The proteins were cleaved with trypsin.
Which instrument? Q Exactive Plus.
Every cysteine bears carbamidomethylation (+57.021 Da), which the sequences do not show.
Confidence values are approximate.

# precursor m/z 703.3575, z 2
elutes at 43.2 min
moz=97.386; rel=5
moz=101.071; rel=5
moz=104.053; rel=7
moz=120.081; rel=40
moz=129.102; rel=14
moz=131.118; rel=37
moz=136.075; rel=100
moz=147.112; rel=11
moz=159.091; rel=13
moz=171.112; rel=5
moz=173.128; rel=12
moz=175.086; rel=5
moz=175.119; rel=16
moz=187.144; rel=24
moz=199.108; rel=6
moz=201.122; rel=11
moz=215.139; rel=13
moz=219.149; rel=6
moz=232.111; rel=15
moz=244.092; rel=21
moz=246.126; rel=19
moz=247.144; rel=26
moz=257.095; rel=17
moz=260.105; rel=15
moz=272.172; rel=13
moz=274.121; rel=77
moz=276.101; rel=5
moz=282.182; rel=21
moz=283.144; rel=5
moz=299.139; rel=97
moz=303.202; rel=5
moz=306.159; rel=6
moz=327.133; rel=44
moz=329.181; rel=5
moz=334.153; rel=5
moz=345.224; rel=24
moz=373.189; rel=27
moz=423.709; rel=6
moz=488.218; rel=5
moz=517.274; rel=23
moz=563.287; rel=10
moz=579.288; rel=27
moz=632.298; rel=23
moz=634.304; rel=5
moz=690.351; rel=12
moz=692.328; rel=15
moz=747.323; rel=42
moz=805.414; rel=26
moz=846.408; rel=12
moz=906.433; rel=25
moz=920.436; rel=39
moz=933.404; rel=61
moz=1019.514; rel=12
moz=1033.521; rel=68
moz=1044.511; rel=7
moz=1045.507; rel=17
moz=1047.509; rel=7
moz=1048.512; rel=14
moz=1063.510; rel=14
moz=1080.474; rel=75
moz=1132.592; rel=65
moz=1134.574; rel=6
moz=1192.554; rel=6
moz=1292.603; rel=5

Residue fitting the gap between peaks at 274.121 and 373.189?
Between the peaks lies a gap of 99.068, matching valine (V), for which the residue mass is 99.068.

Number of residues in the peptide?
A total of 12 residues.

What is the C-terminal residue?
It is lysine (K).

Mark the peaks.
104.05 (Imm-M) | 129.10 (y1-H2O) | 147.11 (y1) | 246.13 (a2) | 274.12 (b2) | 303.20 (y3) | 373.19 (b3) | 488.22 (CVLD internal) | 563.29 (y5) | 692.33 (y6) | 805.41 (y7) | 920.44 (y8) | 1033.52 (y9) | 1132.59 (y10)

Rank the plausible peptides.
1. ICVLDIEMEGVK | 0.99

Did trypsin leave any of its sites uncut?
None present.

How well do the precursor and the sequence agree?
Expected m/z 703.3569; deviation +0.8 ppm.

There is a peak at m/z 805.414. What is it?
The peak at m/z 805.414 is y7: the last 7 residues (IEMEGVK), charge 1+.

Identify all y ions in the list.
y1, y3, y5, y6, y7, y8, y9 and y10.